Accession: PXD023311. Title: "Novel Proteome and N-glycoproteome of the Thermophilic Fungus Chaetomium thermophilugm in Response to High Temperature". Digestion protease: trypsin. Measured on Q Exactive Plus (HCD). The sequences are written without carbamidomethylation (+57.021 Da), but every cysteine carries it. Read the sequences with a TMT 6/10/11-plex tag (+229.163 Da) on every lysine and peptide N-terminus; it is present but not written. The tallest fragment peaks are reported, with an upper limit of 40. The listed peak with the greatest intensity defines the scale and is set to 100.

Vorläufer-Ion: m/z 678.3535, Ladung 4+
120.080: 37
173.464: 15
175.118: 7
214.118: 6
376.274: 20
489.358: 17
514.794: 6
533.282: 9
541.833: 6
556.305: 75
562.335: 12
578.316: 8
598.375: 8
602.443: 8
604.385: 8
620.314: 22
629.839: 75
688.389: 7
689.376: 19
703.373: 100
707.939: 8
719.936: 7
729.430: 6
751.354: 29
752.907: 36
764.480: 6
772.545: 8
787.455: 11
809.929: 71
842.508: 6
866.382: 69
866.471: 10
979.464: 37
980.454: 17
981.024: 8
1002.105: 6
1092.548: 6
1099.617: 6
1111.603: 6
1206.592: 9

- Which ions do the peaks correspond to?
    175.118 y1
  533.282 y4
  620.314 y5
  751.354 y6
  866.382 y7
  979.464 y8
  1092.548 y9
  1206.592 y10
  1111.603 b8
  556.305 b8^2
  629.839 b9^2
  703.373 b10^2
  752.907 b11^2
  809.929 b12^2
  866.471 b13^2
  214.118 internal VN
  120.080 immonium F

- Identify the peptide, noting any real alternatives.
  RPGQLTNDFFVNLLDMSTAWR
Probability: 0.99
Probable co-eluting peptide: AVISELEGAYGLLIK [z=3] - y1 376.274, y2 489.358, y3 602.443, b5 729.430, y5 772.545, b9 1099.617